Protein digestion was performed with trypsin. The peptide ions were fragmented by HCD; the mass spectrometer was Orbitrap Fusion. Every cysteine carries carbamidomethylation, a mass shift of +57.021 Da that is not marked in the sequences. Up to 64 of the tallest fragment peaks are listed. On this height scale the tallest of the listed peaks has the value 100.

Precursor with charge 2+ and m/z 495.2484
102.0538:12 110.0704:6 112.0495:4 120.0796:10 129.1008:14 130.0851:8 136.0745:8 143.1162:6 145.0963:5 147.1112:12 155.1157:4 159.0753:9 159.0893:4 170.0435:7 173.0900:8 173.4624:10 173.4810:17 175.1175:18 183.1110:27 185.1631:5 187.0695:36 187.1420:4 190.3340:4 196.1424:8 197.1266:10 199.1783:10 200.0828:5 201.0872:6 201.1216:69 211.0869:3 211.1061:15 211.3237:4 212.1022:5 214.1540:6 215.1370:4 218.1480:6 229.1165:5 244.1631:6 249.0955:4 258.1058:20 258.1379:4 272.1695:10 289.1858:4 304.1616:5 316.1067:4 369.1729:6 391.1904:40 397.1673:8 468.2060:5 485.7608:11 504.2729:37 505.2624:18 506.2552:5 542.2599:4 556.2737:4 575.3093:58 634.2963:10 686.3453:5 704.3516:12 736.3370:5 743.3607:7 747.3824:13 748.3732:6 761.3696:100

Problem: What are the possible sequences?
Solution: EVGEALSER
How sure: confident

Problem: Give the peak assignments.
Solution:
761.37,y7
201.12,a2
575.31,y5
391.19,y3
504.27,y4
187.07,internal GE
258.11,internal GEA
175.12,y1
211.11,b2-H2O
704.35,y6
102.05,a1
159.08,internal GE-CO
173.09,internal EA-CO
397.17,b4-H2O
743.36,y7-H2O
201.09,internal EA
304.16,y2
468.21,b5-H2O
229.12,b2
686.35,y6-H2O

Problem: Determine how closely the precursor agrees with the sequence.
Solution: The computed m/z is 495.2485; the error is therefore -0.3 ppm.

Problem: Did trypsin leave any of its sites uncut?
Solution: None.

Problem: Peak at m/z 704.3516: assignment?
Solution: The ion y6 gives the peak at m/z 704.3516; it corresponds to the last 6 residues (EALSER), charge 1+.

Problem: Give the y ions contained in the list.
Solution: y1, y2, y3, y4, y5, y6 and y7.